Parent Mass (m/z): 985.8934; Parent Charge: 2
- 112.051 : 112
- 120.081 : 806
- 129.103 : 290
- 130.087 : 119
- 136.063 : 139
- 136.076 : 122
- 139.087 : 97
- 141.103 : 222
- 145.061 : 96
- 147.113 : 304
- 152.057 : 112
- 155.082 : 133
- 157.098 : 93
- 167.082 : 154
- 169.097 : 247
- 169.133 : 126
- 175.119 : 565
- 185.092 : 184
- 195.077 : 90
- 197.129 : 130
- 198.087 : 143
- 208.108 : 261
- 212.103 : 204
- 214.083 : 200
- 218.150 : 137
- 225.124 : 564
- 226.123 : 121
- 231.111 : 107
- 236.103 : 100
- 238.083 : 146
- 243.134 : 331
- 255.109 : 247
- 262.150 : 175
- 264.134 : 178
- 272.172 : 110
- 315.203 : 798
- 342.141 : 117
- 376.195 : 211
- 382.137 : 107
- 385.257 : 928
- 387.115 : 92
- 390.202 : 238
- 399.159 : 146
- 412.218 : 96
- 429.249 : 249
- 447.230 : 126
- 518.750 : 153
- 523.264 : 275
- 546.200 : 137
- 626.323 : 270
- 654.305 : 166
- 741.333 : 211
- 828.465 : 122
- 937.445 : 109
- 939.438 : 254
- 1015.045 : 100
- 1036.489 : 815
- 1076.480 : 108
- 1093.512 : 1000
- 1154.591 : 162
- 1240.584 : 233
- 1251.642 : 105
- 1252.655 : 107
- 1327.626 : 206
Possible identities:
- SGS[+79.9663]QGM[+15.9949]SFGPPTSMFNSR: strong
- S[+79.9663]GSQGM[+15.9949]SFGPPTSMFNSR: very weak
The fragments leave the site open.
Modified residues: phosphorylation on S3 and oxidation on M6
Formula: C78H120N23O31PS2
Precursor error: +1.2 ppm
Intensity explained: 40%
Order taken from the database: S1-G2, S3-M6, P11-T12
Interpreted peaks, assuming the first:
1093.512 → y10
1036.489 → y9
120.081 → imm F
175.119 → y1
523.264 → y4
939.438 → y8
1240.584 → y11
376.195 → y3
741.333 → y6
1327.626 → y12
214.083 → b3-H3PO4
262.150 → y2
654.305 → y5
518.750 → y9²⁺
399.159 → b5-H3PO4
546.200 → b6-H3PO4
342.141 → b4-H3PO4
1076.480 → y10-NH3
145.061 → b2

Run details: Taxonomy: Neurospora crassa. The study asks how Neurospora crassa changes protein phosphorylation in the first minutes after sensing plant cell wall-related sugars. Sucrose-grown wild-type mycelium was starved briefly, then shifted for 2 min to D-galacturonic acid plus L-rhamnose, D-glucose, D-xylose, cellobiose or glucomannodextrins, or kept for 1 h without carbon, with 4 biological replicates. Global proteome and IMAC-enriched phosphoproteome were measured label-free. Sample details: strain: FGSC 2489; genotype: wild type; medium: Vogel's salts, pre-grown on 2% sucrose; treatment: D-galacturonic acid + L-rhamnose; dose: 1 mM each; time: 2 minute; extract: IMAC phosphopeptide enrichment. These spectra were measured on Q Exactive.